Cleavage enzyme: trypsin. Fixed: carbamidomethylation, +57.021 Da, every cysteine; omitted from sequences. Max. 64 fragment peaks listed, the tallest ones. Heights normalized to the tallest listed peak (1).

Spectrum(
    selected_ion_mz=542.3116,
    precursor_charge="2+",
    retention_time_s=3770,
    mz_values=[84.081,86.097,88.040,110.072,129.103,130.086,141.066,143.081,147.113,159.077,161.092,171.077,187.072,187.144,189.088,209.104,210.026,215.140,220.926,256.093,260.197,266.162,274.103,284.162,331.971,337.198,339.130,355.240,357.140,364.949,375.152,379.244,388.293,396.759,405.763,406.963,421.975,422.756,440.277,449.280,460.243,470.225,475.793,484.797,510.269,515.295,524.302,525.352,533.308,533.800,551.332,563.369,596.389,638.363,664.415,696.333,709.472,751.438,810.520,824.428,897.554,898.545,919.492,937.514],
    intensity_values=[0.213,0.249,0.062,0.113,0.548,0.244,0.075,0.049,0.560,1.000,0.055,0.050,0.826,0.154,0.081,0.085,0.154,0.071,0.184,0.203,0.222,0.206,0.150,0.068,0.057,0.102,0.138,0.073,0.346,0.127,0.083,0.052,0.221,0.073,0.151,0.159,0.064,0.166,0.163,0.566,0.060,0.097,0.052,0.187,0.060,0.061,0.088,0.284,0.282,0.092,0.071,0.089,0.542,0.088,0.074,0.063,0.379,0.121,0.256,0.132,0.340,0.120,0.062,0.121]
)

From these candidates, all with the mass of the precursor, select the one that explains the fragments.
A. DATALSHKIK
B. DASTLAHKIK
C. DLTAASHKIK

Option B.

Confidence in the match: 99%
Annotated peaks: 159.077 [a2], 187.072 [b2], 449.280 [y8^2+], 147.113 [y1], 129.103 [y1-18], 596.389 [y5], 709.472 [y6], 357.140 [b4-18], 897.554 [y8], 525.352 [y4], 533.308 [precursor-18^2+], 810.520 [y7], 86.097 [imm L/I], 130.086 [y1-17], 260.197 [y2], 388.293 [y3], 84.081 [imm K-17], 266.162 [internal HK], 256.093 [b3-18], 484.797 [y9^2+], 440.277 [y8-18^2+], 187.144 [internal TL-28], 405.763 [y7^2+], 274.103 [b3], 824.428 [b8], 937.514 [b9], 110.072 [imm H], 337.198 [internal AHK], 470.225 [b5-18], 533.800 [precursor-17^2+], 209.104 [internal AH], 375.152 [b4], 189.088 [internal ST], 396.759 [y7-18^2+], 355.240 [y6^2+], 215.140 [internal TL], 696.333 [b7], 88.040 [a1], 161.092 [internal ST-28], 475.793 [y9-18^2+], 379.244 [internal HKI], 171.077 [internal ST-18]